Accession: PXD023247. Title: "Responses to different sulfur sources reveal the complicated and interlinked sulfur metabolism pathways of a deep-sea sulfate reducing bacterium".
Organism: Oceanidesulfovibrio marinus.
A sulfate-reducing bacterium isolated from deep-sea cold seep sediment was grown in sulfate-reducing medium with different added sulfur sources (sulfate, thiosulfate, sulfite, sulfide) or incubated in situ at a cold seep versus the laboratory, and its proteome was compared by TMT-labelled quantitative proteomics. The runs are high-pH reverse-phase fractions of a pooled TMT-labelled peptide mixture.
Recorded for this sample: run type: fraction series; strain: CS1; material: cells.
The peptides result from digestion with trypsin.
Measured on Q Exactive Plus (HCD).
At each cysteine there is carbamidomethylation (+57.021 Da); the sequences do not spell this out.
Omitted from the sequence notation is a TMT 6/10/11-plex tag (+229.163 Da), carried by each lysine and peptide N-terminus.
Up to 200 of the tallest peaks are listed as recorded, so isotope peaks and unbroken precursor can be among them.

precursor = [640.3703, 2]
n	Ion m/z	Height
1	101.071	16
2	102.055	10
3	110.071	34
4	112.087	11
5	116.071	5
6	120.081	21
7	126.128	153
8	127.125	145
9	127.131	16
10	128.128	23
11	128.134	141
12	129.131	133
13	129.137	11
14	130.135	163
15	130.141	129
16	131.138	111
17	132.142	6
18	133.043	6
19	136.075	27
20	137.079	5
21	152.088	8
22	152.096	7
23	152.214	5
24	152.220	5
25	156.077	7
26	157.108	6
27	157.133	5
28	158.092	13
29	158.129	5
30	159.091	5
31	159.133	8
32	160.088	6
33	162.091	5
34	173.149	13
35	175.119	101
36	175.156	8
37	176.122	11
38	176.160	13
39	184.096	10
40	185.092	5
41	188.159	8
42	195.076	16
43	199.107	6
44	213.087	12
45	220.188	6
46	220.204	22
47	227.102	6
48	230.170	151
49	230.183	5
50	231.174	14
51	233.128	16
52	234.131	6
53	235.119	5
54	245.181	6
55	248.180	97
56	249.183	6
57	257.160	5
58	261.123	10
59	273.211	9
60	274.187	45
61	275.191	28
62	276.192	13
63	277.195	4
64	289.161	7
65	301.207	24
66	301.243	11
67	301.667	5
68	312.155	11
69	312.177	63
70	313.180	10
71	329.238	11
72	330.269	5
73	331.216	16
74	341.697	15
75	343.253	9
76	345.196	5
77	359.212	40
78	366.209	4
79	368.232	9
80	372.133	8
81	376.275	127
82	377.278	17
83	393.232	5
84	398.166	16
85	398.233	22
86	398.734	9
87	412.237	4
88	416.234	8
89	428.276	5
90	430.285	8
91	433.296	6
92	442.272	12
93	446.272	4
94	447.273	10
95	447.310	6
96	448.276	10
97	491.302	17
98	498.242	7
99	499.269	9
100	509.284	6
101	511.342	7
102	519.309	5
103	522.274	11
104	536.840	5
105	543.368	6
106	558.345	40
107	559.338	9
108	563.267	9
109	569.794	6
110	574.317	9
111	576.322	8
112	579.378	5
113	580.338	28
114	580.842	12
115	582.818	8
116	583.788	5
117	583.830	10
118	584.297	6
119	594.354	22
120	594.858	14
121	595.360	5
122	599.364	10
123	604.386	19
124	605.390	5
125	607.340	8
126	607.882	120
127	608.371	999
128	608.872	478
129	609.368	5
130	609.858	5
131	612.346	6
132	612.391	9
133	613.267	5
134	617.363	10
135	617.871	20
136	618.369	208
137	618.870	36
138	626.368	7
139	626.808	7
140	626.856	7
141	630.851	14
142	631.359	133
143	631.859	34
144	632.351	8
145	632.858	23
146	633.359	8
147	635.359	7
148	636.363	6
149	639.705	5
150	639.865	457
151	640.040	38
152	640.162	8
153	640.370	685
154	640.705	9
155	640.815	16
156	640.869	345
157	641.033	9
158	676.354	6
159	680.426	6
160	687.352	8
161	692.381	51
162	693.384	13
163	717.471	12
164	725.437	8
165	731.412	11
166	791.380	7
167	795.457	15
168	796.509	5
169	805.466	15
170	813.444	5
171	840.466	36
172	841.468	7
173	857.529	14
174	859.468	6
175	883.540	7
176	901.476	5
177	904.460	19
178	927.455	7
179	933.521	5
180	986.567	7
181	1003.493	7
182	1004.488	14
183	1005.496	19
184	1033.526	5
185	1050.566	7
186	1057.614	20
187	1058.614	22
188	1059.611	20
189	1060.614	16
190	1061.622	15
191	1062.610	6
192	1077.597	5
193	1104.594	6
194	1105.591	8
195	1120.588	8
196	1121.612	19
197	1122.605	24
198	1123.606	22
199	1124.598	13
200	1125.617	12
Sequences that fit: {"EGM(+15.99)IIDK": "fairly confident"}
Modified residues: oxidation on M3
Theoretical neutral mass: 1278.7259 Da
Intensity explained: 61%
Measured neutral mass: 1278.726 Da
Residues whose order the peaks leave open: none
Matched peaks: [(102.055, "immonium E"), (126.128, "tag reporter"), (127.125, "tag reporter"), (127.131, "tag reporter"), (128.128, "tag reporter"), (128.134, "tag reporter"), (129.131, "tag reporter"), (129.137, "tag reporter"), (130.135, "tag reporter"), (130.141, "tag reporter"), (131.138, "tag reporter"), (132.142, "tag reporter 13C"), (230.170, "intact tag"), (231.174, "intact tag 13C"), (331.216, "a1"), (359.212, "b1"), (376.275, "y1"), (377.278, "y1 13C"), (416.234, "b2"), (491.302, "y2"), (499.269, "b3-CH4SO"), (563.267, "b3"), (604.386, "y3"), (605.390, "y3 13C"), (608.371, "parent-CH4SO++"), (608.872, "parent-CH4SO++ 13C"), (631.359, "parent-H2O++"), (631.859, "parent-H2O++ 13C"), (640.370, "parent++"), (640.869, "parent++ 13C"), (676.354, "b4"), (717.471, "y4"), (725.437, "b5-CH4SO"), (840.466, "b6-CH4SO"), (841.468, "b6-CH4SO 13C"), (857.529, "y6-CH4SO"), (904.460, "b6")]